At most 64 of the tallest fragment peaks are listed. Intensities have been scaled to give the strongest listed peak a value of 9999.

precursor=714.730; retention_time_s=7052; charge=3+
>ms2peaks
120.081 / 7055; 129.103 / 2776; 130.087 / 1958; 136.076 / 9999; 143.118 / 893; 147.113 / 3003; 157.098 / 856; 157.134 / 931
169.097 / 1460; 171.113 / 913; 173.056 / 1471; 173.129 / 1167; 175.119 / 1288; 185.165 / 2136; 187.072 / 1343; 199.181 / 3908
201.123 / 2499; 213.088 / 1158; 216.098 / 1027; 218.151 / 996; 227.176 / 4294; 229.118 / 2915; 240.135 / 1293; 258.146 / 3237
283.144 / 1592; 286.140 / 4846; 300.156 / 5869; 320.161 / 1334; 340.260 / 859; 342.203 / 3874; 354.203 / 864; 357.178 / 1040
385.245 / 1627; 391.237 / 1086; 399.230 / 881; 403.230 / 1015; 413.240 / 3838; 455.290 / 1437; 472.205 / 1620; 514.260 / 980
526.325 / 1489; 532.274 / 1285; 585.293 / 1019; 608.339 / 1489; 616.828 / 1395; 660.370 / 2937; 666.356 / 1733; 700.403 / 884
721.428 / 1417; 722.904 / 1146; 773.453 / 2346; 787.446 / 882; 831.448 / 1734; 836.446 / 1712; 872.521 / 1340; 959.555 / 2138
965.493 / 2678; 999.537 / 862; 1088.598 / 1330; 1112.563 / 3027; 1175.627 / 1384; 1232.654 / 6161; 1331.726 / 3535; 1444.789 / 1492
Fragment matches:
* 147.11 = y1 +K
* 218.15 = y2 +A
* 403.23 = y4 +NA
* 532.27 = y5 +E
* 660.37 = y6 +K
* 773.45 = y7 +I
* 872.52 = y8 +V
* 959.56 = y9 +S
* 1088.60 = y10 +E
* 1175.63 = y11 +S
* 1232.65 = y12 +G
* 616.83 = y12++
* 1331.73 = y13 +V
* 666.36 = y13++
* 1444.79 = y14 +L
* 722.90 = y14++
* 173.06 = b2 +DG
* 286.14 = b3 +I
* 357.18 = b4 +A
* 472.21 = b5 +D
* 585.29 = b6 +I
* 129.10 = y1-H2O
* 130.09 = y1-NH3
* 201.12 = y2-NH3
* 514.26 = y5-H2O
* 258.15 = a3
* 300.16 = int IAD
* 340.26 = int IIL
* 342.20 = int DII
* 413.24 = int IADI
* 455.29 = int DIIL
Top hit: DGIADIILVGSESVIKENAAK - almost certain
Elemental formula: C93H160N24O33; Calculated mass: 2141.1580 Da; Intensity explained: 52%; Measured neutral mass: 2141.168 Da; Order not fixed by the main ion series: D1-G2, N18-A19

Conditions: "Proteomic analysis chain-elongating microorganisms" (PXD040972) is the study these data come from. Conditions of this sample: organism: Clostridium kluyveri-dominated enrichment culture; material: cell pellet; medium: mineral medium. Proteins were proteolysed with trypsin. Fragmentation was carried out by HCD, with Q Exactive as the instrument.